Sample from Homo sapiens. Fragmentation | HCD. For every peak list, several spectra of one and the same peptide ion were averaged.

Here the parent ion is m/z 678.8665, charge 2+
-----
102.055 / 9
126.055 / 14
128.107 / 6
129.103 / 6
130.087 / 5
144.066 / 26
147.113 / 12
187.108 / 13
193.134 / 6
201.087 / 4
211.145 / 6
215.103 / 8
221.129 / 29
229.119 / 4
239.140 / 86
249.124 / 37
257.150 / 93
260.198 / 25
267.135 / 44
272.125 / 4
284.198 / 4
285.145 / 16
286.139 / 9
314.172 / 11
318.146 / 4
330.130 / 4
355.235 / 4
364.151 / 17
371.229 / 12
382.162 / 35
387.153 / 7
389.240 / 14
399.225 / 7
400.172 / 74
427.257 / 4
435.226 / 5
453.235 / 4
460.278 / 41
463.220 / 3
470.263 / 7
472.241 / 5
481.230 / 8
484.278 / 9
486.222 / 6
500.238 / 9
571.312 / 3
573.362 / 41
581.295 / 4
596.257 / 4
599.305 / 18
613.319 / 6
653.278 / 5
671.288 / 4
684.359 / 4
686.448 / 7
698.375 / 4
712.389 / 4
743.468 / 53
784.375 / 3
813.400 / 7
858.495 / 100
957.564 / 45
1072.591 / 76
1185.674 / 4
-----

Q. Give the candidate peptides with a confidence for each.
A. (+42.01)-ELDVDGIIAEIK
Estimated confidence: almost certain, 99%

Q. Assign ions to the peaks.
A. Imm-E (102.06), y1-H2O (129.10), y1-NH3 (130.09), a1 (144.07), y1 (147.11), int. DV-CO (187.11), int. AE (201.09), int. DV (215.10), int. LD (229.12), a2 (257.15), y2 (260.20), b2-H2O (267.14), int. VDG (272.13), int. GII (284.20), b2 (285.15), int. DGI (286.14), int. IAE (314.17), int. DVD (330.13), int. GIIA (355.24), y3-H2O (371.23), b3-H2O (382.16), int. DVDG (387.15), y3 (389.24), int. DGII (399.23), b3 (400.17), int. IIAE (427.26), y4 (460.28), b4-H2O (481.23), y5 (573.36), b5-H2O (596.26), b6-H2O (653.28), b6 (671.29), y6 (686.45), y7 (743.47), b7 (784.38), y8 (858.50), y9 (957.56), y10 (1072.59), y11 (1185.67)